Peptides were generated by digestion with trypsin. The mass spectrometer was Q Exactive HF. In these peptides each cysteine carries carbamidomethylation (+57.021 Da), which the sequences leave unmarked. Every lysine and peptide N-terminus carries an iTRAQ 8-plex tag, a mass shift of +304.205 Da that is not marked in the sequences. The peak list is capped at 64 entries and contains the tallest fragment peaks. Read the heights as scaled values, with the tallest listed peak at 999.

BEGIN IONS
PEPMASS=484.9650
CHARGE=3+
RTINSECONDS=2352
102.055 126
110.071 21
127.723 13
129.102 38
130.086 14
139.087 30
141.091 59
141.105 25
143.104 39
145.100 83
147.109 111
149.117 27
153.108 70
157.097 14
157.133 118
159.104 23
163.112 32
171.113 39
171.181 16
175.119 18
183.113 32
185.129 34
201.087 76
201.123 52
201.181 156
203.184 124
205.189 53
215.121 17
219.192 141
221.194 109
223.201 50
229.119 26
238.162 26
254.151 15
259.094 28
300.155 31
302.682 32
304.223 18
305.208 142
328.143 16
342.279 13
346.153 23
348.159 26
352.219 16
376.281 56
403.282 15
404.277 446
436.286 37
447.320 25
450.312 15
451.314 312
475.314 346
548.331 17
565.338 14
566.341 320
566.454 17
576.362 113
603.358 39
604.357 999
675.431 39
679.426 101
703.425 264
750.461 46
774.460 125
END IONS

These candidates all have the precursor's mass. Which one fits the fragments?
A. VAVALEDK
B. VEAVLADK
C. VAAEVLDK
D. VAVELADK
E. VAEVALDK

(E)

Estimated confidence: firm
Ions assigned:
  102.055 E immonium
  157.133 int(AL-CO)
  171.113 int(VA)
  185.129 int(AL)
  201.087 int(AE)
  300.155 int(AEV)
  305.208 tag ion
  376.281 a1
  404.277 b1
  447.320 a2
  451.314 y1
  475.314 b2
  548.331 y2-H2O
  566.341 y2
  576.362 a3
  604.357 b3
  675.431 a4
  679.426 y3
  703.425 b4
  750.461 y4
  774.460 b5